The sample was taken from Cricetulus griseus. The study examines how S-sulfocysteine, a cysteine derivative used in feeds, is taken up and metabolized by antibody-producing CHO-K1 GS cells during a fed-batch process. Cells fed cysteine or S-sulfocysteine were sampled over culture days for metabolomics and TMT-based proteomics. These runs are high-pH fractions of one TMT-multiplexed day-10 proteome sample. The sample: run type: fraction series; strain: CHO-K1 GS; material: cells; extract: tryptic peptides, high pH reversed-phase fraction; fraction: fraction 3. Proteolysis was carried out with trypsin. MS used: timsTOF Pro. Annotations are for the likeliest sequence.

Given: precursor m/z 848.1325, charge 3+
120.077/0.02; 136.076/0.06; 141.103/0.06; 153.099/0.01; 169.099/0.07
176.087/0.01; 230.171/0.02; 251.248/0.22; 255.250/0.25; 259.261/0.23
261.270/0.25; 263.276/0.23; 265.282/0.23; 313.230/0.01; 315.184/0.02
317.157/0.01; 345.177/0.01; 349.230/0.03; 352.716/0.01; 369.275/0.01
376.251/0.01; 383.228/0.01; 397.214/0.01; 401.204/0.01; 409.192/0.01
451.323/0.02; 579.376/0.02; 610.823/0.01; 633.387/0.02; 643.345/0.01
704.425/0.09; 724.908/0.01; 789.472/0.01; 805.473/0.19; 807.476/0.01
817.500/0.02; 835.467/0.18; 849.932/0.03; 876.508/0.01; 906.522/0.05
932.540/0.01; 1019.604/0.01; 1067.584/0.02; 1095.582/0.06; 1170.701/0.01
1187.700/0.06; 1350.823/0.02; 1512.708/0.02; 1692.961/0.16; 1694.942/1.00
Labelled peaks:
y1 +K[TMTpro]	451.323
y2 +Q	579.376
y4 +PE	805.473
y5 +T	906.522
y6 +L	1019.604
y8 +PA	1187.700
b1 +[TMTpro]-A	376.251
b4 +VTG	633.387
b5 +A	704.425
b6 +M	835.467
b8 +PY	1095.582
a6	807.476
a8	1067.584
immonium Y	136.076
Proposed peptide: [TMTpro]-AVTGAMPYPYPALTPEQK[TMTpro]
Confidence: high
Runners-up: none
Mods: a TMTpro tag on the N-terminus and a TMTpro tag on K18
Elemental formula: C105[13C]14H186N22[15N]4O32S
Calculated mass: 2541.3798 Da
Error: -1.6 ppm
Explained intensity: 20%
Protein: Fructose-bisphosphate aldolase (Aldoa, A0A061IB69)
Observed mass: 2541.376 Da
Residues the ladder does not order: V2-G4, P7-Y8, P9-Y10, P11-A12, P15-E16